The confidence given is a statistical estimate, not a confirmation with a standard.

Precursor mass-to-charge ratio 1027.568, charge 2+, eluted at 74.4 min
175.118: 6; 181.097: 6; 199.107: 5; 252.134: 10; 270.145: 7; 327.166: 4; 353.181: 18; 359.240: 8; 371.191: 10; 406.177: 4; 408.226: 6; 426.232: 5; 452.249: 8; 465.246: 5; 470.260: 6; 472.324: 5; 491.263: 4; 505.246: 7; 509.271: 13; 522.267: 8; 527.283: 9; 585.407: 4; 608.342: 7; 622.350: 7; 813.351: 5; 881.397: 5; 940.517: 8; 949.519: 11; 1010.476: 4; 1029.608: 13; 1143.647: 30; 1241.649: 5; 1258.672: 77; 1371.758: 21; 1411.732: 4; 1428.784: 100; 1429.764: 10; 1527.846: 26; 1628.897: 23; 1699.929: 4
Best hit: GVPTATVGIN[Deamidated]NSTNAALLAIR
Certainty: 0.95
PTMs: deamidation on N10
Formula: C88H152N26O30
Explained intensity: 82%
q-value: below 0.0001
Source protein: Phosphoribosylaminoimidazole carboxylase (SMACR_02914, A0A8S9A0F3)
Residues: 564-584
Precursor neutral mass: 2053.121 Da
Order taken from the database: G1-V2, P3-T4, S12-A16, A19-I20
Annotated peaks:
1428.784	y(14)
1258.672	y(12)
1143.647	y(11)
1527.846	y(15)
1628.897	y(16)
1371.758	y(13)
1029.608	y(10)
509.271	b(6)-H2O
949.519	y(19)(2+)
252.134	internal PTA-H2O
371.191	internal PTAT
527.283	b(6)
940.517	y(19)-H2O(2+)
359.240	y(3)
608.342	b(7)-H2O
270.145	internal PTA
408.226	b(5)-H2O
181.097	internal PT-H2O
175.118	y(1)
470.260	internal PTATV
472.324	y(4)
199.107	internal PT
1241.649	y(12)-NH3
426.232	b(5)
585.407	y(5)
1699.929	y(17)

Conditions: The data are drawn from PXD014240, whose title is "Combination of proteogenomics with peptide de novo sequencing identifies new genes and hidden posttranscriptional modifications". The sample originates from Sordaria macrospora. Digest: trypsin.